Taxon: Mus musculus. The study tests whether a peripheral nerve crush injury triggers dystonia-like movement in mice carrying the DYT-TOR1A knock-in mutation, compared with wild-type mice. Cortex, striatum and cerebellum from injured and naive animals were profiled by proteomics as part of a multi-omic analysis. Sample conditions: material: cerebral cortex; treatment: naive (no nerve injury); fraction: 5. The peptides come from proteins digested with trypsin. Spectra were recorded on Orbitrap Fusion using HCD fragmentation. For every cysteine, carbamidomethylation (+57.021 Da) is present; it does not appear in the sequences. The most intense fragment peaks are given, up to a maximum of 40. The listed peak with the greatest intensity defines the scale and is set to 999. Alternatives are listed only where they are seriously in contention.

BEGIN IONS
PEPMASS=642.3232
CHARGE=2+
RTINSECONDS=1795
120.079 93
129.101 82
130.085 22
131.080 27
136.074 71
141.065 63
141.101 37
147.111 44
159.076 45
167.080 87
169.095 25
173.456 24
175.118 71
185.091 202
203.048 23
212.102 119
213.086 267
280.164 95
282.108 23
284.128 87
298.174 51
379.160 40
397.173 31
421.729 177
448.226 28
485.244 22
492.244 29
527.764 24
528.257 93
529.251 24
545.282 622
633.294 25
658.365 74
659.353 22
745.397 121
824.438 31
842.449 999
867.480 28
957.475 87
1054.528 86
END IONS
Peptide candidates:
* ASAPDPSIPWSR	99%
PTMs: none | Monoisotopic mass: 1282.6306 Da | Bonds covered: 9 of 11 | From protein: Metabotropic glycine receptor (Gpr158, Q8C419) | Measured neutral mass: 1282.632 Da
Fragment ions:
175.118	y1
448.226	y3
545.282	y4
658.365	y5
745.397	y6
842.449	y7
421.729	y7^2
957.475	y8
1054.528	y9
527.764	y9^2
159.076	b2
528.257	y4-NH3
824.438	y7-H2O
141.065	b2-H2O
212.102	b3-H2O
131.080	a2
141.101	internal AP-CO
167.080	internal PS-H2O
169.095	internal AP
185.091	internal PS
213.086	internal PD
280.164	internal PSI-H2O
298.174	internal PSI
397.173	internal PDPS